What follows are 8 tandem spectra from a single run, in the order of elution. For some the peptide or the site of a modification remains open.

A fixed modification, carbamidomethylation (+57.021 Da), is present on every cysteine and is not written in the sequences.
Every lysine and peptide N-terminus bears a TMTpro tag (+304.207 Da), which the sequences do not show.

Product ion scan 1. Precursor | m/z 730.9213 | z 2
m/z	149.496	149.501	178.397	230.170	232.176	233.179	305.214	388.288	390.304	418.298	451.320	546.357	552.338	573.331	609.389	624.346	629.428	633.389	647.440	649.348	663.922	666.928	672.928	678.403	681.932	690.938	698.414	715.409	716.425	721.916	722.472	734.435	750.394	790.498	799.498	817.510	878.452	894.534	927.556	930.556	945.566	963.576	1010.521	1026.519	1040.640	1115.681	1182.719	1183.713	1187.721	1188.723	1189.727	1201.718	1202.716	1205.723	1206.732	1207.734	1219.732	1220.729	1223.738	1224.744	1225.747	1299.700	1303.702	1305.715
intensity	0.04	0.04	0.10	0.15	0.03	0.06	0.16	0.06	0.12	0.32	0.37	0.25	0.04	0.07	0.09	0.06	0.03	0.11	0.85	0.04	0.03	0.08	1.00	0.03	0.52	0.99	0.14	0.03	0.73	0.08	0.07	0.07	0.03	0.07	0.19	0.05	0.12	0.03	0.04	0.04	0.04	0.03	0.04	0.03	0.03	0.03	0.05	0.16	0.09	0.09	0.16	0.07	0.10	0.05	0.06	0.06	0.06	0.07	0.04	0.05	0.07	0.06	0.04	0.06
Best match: IQST[+79.9663]PVK (95%)
Precursor error: -1.1 ppm
Organism: Homo sapiens
Annotated peaks: 451.320 y1; 647.440 y3; 418.298 b1; 546.357 b2; 633.389 b3; 1010.521 b6; 629.428 y3-H2O; 817.510 y5-H3PO4; 945.566 y6-H3PO4; 1026.519 y6-NH3; 716.425 b4-H3PO4; 390.304 a1; 681.932 precursor-H3PO4^2+; 721.916 precursor-H2O^2+; 305.214 whole tag

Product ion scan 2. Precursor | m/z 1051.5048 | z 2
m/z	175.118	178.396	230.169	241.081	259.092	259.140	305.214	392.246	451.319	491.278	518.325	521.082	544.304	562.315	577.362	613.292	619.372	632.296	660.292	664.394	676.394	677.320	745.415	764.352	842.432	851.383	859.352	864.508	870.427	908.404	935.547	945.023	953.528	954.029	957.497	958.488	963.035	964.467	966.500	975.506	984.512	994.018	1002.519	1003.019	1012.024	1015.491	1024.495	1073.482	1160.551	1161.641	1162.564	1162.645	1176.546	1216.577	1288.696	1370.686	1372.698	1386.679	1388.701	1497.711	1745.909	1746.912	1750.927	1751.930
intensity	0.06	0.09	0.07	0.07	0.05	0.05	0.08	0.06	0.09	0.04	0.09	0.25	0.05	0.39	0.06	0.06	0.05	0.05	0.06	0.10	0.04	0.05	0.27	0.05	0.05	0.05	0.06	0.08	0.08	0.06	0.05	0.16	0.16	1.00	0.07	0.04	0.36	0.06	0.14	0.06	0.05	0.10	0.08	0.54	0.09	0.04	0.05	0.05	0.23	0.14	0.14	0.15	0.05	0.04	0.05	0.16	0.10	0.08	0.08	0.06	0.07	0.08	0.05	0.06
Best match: GGVTGS[+79.9663]PEASISGS[+79.9663]K (65%); GGVTGS[+79.9663]PEASIS[+79.9663]GSK (30%)
Organism: Homo sapiens
Annotated peaks (first sequence): 451.319 y1; 1162.564 y8; 518.325 b3; 619.372 b4; 676.394 b5; 577.362 y3-H3PO4; 664.394 y4-H3PO4; 864.508 y6-H3PO4; 935.547 y7-H3PO4; 1161.641 y9-H3PO4; 745.415 b6-H3PO4; 1002.519 precursor-H3PO4^2+; 305.214 whole tag; 1162.645 y9-H3PO4 13C

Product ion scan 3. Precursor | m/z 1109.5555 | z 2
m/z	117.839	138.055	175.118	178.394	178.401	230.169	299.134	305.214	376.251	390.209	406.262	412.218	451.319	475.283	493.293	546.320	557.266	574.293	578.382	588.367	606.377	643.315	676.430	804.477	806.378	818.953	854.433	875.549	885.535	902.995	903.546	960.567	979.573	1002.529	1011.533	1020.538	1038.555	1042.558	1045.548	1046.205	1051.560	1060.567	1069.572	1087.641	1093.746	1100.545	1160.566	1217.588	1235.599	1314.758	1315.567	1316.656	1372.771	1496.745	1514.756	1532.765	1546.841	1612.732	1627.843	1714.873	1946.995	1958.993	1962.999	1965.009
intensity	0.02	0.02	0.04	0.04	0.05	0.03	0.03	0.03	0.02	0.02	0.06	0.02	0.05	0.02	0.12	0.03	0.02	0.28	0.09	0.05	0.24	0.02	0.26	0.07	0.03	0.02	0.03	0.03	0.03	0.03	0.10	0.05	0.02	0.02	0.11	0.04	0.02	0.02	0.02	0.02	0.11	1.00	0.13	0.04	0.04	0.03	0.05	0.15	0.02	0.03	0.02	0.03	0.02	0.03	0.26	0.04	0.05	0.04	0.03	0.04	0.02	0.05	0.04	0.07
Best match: TSLPTVGPSGLYS[+79.9663]PSTNR (99%)
Precursor error: -1.7 ppm
Organism: Homo sapiens
Annotated peaks: 175.118 y1; 390.209 y3; 574.293 y5; 1315.567 y12; 1612.732 y15; 406.262 b1; 493.293 b2; 606.377 b3; 804.477 b5; 903.546 b6; 960.567 b7; 1314.758 b11; 557.266 y5-NH3; 643.315 y6-H3PO4; 806.378 y7-H3PO4; 1160.566 y11-H3PO4; 1217.588 y12-H3PO4; 1316.656 y13-H3PO4; 1514.756 y15-H3PO4; 1627.843 y16-H3PO4; 1714.873 y17-H3PO4; 475.283 b2-H2O; 588.367 b3-H2O; 885.535 b6-H2O; 1546.841 b13-H3PO4; 578.382 a3; 875.549 a6; 1060.567 precursor-H3PO4^2+; 1100.545 precursor-H2O^2+; 299.134 int GPSG; 305.214 whole tag

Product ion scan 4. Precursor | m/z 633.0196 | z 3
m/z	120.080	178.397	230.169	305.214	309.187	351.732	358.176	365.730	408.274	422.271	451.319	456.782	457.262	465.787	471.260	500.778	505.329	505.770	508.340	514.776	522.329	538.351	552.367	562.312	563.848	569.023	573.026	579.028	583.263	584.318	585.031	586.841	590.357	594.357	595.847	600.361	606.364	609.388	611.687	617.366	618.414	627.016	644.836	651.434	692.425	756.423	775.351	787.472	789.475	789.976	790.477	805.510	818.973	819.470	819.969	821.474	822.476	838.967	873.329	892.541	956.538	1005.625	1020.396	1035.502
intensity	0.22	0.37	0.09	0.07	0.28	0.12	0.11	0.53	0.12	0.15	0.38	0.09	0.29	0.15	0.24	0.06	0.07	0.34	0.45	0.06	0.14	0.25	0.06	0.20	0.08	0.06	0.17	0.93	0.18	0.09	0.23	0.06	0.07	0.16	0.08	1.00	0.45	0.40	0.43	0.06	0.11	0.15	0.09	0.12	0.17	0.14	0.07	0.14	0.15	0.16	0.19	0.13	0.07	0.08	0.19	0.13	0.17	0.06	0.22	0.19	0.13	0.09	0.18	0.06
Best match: RSS[+79.9663]LLSLM[+15.9949]TGK (80%); RS[+79.9663]SLLSLM[+15.9949]TGK (15%)
Organism: Homo sapiens
Annotated peaks (first sequence): 451.319 y1; 508.340 y2; 609.388 y3; 756.423 y4; 956.538 y6; 358.176 b3^2+; 471.260 b5^2+; 514.776 b6^2+; 644.836 b8^2+; 692.425 y4-CH4SO; 805.510 y5-CH4SO; 892.541 y6-CH4SO; 1005.625 y7-CH4SO; 617.366 b3-H3PO4; 309.187 b3-H3PO4^2+; 365.730 b4-H3PO4^2+; 422.271 b5-H3PO4^2+; 465.787 b6-H3PO4^2+; 505.770 b6-H2O^2+; 522.329 b7-H3PO4^2+; 562.312 b7-H2O^2+; 595.847 b8-H3PO4^2+; 600.361 precursor-H3PO4^3+; 611.687 precursor-CH4SO^3+; 627.016 precursor-H2O^3+; 305.214 whole tag

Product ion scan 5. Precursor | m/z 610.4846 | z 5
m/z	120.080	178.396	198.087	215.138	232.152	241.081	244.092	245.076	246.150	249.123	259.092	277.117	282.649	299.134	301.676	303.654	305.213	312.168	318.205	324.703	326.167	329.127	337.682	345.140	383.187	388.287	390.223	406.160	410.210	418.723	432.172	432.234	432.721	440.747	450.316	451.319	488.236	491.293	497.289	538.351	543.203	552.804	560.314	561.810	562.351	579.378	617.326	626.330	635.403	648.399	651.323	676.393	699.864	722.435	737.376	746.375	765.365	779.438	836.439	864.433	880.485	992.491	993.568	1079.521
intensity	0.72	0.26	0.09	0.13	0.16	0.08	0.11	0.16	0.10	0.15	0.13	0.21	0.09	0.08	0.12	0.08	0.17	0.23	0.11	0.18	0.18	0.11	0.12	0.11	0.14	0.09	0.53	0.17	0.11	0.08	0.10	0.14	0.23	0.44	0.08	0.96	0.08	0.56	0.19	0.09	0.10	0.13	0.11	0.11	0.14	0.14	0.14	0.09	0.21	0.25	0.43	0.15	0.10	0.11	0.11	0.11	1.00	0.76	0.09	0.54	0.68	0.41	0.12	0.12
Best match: WCNVQSTQDEFEELTMS[+79.9663]QK (99%)
Precursor error: -1.2 ppm
Organism: Homo sapiens
Annotated peaks: 451.319 y1; 579.378 y2; 746.375 y3; 491.293 b1; 651.323 b2; 765.365 b3; 864.433 b4; 992.491 b5; 1079.521 b6; 562.351 y2-NH3; 648.399 y3-H3PO4; 324.703 y3-H3PO4^2+; 779.438 y4-H3PO4; 390.223 y4-H3PO4^2+; 880.485 y5-H3PO4; 440.747 y5-H3PO4^2+; 993.568 y6-H3PO4; 497.289 y6-H3PO4^2+; 561.810 y7-H3PO4^2+; 626.330 y8-H3PO4^2+; 699.864 y9-H3PO4^2+; 737.376 a3; 836.439 a4; 215.138 int LT; 241.081 int EE-H2O; 244.092 int QD; 245.076 int DE; 249.123 int EF-CO; 259.092 int EE; 277.117 int EF; 345.140 int TQD; 406.160 int EFE; 432.172 int STQD; 120.080 imm F; 305.213 whole tag

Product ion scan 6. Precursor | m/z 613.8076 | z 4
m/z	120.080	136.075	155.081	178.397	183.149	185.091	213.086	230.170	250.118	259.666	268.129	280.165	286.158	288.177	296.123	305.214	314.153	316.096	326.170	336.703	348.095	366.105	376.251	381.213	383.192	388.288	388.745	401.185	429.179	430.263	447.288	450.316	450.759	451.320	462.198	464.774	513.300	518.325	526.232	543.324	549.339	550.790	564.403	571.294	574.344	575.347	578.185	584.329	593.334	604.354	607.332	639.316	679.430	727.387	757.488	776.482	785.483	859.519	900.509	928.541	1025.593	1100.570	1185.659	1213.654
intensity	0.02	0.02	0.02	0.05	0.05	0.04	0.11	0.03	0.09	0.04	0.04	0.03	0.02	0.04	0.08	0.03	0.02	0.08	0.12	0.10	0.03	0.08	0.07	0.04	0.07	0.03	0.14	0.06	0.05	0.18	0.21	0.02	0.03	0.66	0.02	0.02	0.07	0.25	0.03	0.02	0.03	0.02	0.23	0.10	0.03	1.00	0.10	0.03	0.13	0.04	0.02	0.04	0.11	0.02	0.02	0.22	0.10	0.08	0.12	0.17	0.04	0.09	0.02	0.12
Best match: AAAGPLDMS[+79.9663]LPST[+79.9663]PDIK (95%)
Precursor error: -0.2 ppm
Organism: Homo sapiens
Annotated peaks: 451.320 y1; 564.403 y2; 679.430 y3; 776.482 y4; 388.745 y4^2+; 571.294 y7^2+; 376.251 b1; 447.288 b2; 518.325 b3; 575.347 b4; 785.483 b6; 900.509 b7; 859.519 y5-H3PO4; 430.263 y5-H3PO4^2+; 1100.570 b9-H3PO4; 1213.654 b10-H3PO4; 757.488 a6; 155.081 int GP; 185.091 int PS; 213.086 int PD; 326.170 int PLD; 348.095 int PST[+79.9663]-H2O; 366.105 int PST[+79.9663]; 383.192 int GPLD; 578.185 int PST[+79.9663]PD; 305.214 whole tag

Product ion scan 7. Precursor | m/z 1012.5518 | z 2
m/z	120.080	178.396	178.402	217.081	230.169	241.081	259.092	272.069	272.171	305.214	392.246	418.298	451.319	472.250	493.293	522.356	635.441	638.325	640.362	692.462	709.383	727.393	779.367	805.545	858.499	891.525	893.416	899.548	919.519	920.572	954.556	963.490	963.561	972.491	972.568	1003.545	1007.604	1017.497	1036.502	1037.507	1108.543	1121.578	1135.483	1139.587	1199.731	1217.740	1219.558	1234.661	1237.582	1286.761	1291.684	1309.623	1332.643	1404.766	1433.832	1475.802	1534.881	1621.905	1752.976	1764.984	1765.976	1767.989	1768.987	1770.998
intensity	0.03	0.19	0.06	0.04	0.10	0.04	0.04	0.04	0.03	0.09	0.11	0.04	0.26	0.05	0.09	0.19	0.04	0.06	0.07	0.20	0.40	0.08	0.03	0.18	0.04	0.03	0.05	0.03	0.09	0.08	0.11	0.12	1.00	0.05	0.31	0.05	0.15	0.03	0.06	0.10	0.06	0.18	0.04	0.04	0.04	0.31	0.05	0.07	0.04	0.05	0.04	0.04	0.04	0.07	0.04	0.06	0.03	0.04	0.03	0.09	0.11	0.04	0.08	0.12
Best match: STFS[+79.9663]PISDIGLAK (99%)
Precursor error: +0.1 ppm
Organism: Homo sapiens
Annotated peaks: 451.319 y1; 522.356 y2; 635.441 y3; 692.462 y4; 805.545 y5; 920.572 y6; 1007.604 y7; 1217.740 y9; 392.246 b1; 493.293 b2; 640.362 b3; 1017.497 b6; 1219.558 b8; 1332.643 b9; 1199.731 y9-H2O; 1286.761 y10-H3PO4; 1433.832 y11-H3PO4; 1534.881 y12-H3PO4; 709.383 b4-H3PO4; 919.519 b6-H3PO4; 1121.578 b8-H3PO4; 1234.661 b9-H3PO4; 1291.684 b10-H3PO4; 1404.766 b11-H3PO4; 1475.802 b12-H3PO4; 963.561 precursor-H3PO4^2+; 1003.545 precursor-H2O^2+; 120.080 imm F; 305.214 whole tag

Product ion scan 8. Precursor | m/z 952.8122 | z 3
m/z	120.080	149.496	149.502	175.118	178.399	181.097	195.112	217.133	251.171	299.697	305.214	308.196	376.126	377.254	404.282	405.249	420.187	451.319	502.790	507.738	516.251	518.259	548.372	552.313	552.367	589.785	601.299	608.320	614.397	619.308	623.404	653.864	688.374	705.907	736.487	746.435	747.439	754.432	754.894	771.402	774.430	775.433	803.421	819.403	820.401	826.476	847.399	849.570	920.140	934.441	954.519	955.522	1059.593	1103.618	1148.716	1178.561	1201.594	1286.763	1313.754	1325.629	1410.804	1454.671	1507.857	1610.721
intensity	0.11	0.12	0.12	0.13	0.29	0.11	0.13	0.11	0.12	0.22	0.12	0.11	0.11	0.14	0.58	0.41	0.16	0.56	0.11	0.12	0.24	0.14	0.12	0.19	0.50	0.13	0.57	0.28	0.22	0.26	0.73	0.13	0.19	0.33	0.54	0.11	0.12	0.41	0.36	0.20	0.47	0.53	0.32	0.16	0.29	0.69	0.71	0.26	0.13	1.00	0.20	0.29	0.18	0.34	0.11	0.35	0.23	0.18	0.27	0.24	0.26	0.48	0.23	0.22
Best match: ESSPDNPFFESS[+79.9663]PTTLLATK (85%); ESSPDNPFFES[+79.9663]SPTTLLATK (10%)
Precursor error: +0.7 ppm
Organism: Homo sapiens
Annotated peaks (first sequence): 451.319 y1; 552.367 y2; 623.404 y3; 736.487 y4; 849.570 y5; 1148.716 y8; 608.320 b3; 820.401 b5; 934.441 b6; 1178.561 b8; 1325.629 b9; 1454.671 b10; 1610.721 b12-H3PO4; 120.080 imm F; 305.214 whole tag

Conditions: The sample was obtained from Homo sapiens. Recorded for this sample: extract: phosphopeptide enrichment (Fe-NTA). Proteolytic enzyme: trypsin. The mass spectrometer used was Orbitrap Fusion Lumos, with HCD as the fragmentation method.